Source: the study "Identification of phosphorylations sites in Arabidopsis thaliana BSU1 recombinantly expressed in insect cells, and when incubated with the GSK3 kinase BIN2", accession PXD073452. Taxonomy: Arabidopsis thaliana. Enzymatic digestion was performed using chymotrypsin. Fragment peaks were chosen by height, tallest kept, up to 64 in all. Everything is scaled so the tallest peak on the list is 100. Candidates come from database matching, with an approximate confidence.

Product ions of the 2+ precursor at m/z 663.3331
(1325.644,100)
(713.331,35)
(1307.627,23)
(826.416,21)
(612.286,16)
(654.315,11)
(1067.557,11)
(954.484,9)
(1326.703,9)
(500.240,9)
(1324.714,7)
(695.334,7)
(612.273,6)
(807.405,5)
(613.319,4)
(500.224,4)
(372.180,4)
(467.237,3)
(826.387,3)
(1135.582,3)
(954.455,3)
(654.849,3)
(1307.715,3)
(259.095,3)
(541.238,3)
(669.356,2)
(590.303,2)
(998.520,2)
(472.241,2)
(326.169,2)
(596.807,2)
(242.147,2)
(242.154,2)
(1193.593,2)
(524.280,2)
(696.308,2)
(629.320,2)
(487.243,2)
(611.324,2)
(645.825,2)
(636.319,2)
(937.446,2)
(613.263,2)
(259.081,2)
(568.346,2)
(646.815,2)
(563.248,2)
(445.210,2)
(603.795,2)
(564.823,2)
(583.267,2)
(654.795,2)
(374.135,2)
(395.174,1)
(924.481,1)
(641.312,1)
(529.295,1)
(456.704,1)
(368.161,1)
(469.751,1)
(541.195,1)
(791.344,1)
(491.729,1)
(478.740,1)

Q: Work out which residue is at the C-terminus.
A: D (aspartate).

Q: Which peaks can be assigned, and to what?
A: p = 1325.644, y7 = 713.331, y8 = 826.416, y6 = 612.286, p-H2O²⁺ = 654.315, y10 = 1067.557, y9 = 954.484, b4 = 500.240, y7-H2O = 695.334, b5 = 613.319, b3 = 372.180, b10 = 1135.582, b2 = 259.095, y5 = 541.238, b9 = 998.520, a4 = 472.241, b11²⁺ = 596.807, y7-NH3 = 696.308, y9-NH3 = 937.446

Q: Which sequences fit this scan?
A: EELQITAGRHGD
Chance of being right: 0.90
Alternative assignments: n/a

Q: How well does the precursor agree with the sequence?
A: The theoretical value, m/z 663.3258, yields a relative error of +10.9 ppm.